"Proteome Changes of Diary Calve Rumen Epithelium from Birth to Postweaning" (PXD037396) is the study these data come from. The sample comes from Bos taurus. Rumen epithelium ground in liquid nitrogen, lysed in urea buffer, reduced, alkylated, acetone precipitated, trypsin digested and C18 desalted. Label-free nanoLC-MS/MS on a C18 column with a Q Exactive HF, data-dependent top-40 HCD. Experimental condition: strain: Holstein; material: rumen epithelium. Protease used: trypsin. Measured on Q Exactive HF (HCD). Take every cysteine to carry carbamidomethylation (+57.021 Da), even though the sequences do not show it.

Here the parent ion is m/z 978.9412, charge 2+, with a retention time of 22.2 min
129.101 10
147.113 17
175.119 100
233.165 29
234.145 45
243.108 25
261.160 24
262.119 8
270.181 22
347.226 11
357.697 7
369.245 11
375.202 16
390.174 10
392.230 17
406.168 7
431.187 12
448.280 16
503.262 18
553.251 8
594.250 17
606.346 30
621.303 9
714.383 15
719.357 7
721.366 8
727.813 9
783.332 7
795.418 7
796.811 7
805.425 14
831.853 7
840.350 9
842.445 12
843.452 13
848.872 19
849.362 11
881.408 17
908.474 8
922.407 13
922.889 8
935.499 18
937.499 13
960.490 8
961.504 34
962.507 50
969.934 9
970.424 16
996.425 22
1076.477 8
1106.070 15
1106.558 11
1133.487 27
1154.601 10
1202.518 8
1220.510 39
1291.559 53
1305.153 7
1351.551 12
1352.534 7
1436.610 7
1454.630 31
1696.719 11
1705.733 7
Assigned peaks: y1 +K at 147.113, y2 +S at 234.145, y3 +L at 347.226, y4 +T at 448.280, y6 +GT at 606.346, y7 +D at 721.366, y8 +C at 881.408, y9 +D at 996.425, y10 +H at 1133.487, y11 +S at 1220.510, y12 +A at 1291.559, y13 +Y at 1454.630, y13(2+) at 727.813, y15 +NQ at 1696.719, y15(2+) at 848.872, y16(2+) +F at 922.407, b2 +IF at 261.160, b3 +N at 375.202, b4 +Q at 503.262, b9 at 1076.477, b11 +CD at 1351.551, y1-H2O at 129.101, y11-H2O at 1202.518, y13-H2O at 1436.610, y14-NH3(2+) at 783.332, y15-NH3(2+) at 840.350, b6-H2O at 719.357, b14-H2O(2+) at 796.811, b15-H2O at 1705.733, a2 at 233.165, prec-H2O(2+) at 969.934, prec-NH3(2+) at 970.424, internal-NQ at 243.108, internal-FN at 262.119, internal-FNQ at 390.174
Peptide call: IFNQYASHDCDGTTLSK
ID confidence: firm, 99%
PTMs: only the fixed ones; Chemical formula: C83H125N23O30S; Calculated mass: 1955.8683 Da; Error: -0.3 ppm; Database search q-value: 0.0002; Protein: Trichohyalin (TCHH, A0A3Q1LZM5); Protein's organism: Bos taurus; Measured neutral mass: 1955.868 Da; Order not shown by the fragments: G12-T13